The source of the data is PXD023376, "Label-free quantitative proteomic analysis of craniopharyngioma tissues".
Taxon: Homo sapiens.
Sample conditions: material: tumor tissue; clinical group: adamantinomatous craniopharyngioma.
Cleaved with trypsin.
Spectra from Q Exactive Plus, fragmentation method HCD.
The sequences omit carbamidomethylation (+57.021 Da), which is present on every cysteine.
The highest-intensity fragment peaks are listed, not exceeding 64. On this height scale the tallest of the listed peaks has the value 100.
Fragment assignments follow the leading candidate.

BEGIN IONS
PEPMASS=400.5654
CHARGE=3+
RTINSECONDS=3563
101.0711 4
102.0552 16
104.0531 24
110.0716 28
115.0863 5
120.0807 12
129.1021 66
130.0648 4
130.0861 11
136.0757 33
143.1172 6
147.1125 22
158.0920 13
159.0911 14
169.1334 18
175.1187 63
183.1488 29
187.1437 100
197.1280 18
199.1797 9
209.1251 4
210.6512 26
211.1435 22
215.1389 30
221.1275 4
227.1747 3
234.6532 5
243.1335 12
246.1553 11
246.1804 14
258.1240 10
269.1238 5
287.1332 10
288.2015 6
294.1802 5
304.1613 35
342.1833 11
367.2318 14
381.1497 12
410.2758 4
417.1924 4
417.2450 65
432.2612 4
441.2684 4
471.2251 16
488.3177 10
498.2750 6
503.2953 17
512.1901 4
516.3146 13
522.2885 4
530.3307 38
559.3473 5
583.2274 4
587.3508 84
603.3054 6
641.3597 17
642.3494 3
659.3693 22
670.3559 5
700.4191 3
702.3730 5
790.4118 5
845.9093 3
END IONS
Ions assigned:
175.1187 y1+ +R
304.1613 y2+ +E
417.2450 y3+ +I
209.1251 y3++
530.3307 y4+ +L
659.3693 y5+ +E
790.4118 y6+ +M
410.2758 b4+
670.3559 b6+ +ME
158.0920 y1-NH3+
287.1332 y2-NH3+
641.3597 y5-H2O+
642.3494 y5-NH3+
197.1280 b4-NH3++
342.1833 int PLM
471.2251 int PLME
102.0552 immonium E
104.0531 immonium M
Possible peptides:
#1 AKPLMELIER	99%
Modifications: none
Chemical formula: C53H94N14O15S
Monoisotopic mass: 1198.6744 Da
Error: -0.0 ppm
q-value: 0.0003
Protein match: Endothelin-converting enzyme 1 (ECE1, P42892)
Observed mass: 1198.674 Da